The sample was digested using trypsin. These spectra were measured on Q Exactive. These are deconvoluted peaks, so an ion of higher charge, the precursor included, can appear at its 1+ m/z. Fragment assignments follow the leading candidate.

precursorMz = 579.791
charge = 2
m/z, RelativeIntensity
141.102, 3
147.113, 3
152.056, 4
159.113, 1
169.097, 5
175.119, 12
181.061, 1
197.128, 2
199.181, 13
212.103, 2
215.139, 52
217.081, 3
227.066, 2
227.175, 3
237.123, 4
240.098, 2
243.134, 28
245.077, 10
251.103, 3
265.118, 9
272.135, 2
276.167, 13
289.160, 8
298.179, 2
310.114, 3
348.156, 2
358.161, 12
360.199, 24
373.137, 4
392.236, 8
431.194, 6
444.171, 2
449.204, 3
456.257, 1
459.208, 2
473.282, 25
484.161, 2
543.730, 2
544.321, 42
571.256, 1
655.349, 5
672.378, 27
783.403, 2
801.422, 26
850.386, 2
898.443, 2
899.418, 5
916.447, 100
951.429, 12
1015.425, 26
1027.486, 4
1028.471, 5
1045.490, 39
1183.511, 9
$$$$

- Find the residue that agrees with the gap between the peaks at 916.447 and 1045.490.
  They sit 129.043 apart, and that matches glutamate (E) (residue mass 129.043).

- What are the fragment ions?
  175.119: y_1, 215.139: a_2, 217.081: internal ED-CO, 227.066: internal ED-H2O, 243.134: b_2, 245.077: internal ED, 272.135: y_2-NH3, 289.160: y_2, 358.161: b_3, 360.199: y_3, 373.137: internal DEQ, 444.171: internal DEQA, 456.257: y_4-NH3, 473.282: y_4, 544.321: y_5, 655.349: y_6-NH3, 672.378: y_6, 783.403: y_7-H2O, 801.422: y_7, 898.443: y_8-H2O, 899.418: y_8-NH3, 916.447: y_8, 1027.486: y_9-H2O, 1028.471: y_9-NH3, 1045.490: y_9

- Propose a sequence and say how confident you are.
  IEDEQALANR
Confidence: 0.99
Lower-ranked matches: none close

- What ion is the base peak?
  m/z 916.447 represents y_8, namely the last 8 residues (DEQALANR), charge 1+.